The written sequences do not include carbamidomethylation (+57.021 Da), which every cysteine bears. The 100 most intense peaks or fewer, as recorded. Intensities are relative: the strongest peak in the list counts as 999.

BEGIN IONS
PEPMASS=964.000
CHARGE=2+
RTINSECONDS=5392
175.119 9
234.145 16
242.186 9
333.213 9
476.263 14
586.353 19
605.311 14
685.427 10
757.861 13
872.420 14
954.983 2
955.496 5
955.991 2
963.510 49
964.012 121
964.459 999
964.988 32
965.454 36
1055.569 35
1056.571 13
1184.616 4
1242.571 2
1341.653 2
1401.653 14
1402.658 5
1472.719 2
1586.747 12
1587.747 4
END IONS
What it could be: {"LKVNAGCEPGTDVGPVVSK": "very strong"}
Cleavages seen: 10 of 18
Organism: Pseudomonas putida
Interpreted peaks:
  234.145 y2
  242.186 b2
  333.213 y3
  586.353 y6
  685.427 y7
  872.420 b8
  954.983 precursor-H2O++
  955.496 precursor-NH3++
  955.991 precursor-NH3++ isotope
  1055.569 y11
  1056.571 y11 isotope
  1184.616 y12
  1242.571 b12
  1341.653 b13
  1401.653 y14
  1402.658 y14 isotope
  1472.719 y15
  1586.747 y16
  1587.747 y16 isotope

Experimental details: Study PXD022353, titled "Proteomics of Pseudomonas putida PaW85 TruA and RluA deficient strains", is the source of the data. The sample is from Pseudomonas putida KT2440. Sample conditions: strain: PaW85 (KT2440 isogenic); material: whole cells; genotype: truA deletion; medium: M9 glucose + casamino acids; time: mid-log phase. Protease used: trypsin. The measurements were made on LTQ Orbitrap XL.